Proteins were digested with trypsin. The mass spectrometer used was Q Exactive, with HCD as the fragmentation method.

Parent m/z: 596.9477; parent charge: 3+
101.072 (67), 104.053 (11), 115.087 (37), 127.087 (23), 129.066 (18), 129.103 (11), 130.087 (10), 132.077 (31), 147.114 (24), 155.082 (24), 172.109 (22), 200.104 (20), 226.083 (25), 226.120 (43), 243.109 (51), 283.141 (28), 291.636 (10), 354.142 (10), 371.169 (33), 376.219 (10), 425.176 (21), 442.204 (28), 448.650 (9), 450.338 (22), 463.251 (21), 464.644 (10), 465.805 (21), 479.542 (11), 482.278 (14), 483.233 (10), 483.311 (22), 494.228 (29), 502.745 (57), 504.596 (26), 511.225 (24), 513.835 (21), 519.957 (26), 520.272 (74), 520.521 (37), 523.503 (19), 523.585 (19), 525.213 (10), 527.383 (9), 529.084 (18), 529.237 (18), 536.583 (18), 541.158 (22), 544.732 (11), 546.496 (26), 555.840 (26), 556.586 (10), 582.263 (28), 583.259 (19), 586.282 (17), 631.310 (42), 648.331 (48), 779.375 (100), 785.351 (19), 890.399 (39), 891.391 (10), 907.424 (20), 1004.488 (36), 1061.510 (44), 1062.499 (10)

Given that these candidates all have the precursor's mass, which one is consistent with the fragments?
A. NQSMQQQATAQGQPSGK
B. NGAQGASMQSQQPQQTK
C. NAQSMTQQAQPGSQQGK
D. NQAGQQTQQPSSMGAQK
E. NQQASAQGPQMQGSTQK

NQQASAQGPQMQGSTQK, listed as E. b and y ions matched to peaks: 2 for A, 4 for B, 1 for C, 4 for D and 15 for E.

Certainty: high, 99%
Ions assigned: imm(Q) at 101.072; imm(M) at 104.053; internal-GP-CO at 127.087; y1-H2O at 129.103; y1-NH3 at 130.087; y1 at 147.114; internal-GP at 155.082; internal-QA-CO at 172.109; internal-QA at 200.104; b2-NH3 at 226.083; internal-PQ at 226.120; b2 at 243.109; internal-QGP at 283.141; b3-NH3 at 354.142; b3 at 371.169; y3 at 376.219; b4-NH3 at 425.176; b4 at 442.204; y4 at 463.251; y9-NH3++ at 494.228; y9++ at 502.745; b5-H2O at 511.225; y5 at 520.272; b5 at 529.237; b6-H2O at 582.263; y11-H2O++ at 586.282; y6-NH3 at 631.310; y6 at 648.331; y7 at 779.375; b8 at 785.351; y8-NH3 at 890.399; y8 at 907.424; y9 at 1004.488; y10 at 1061.510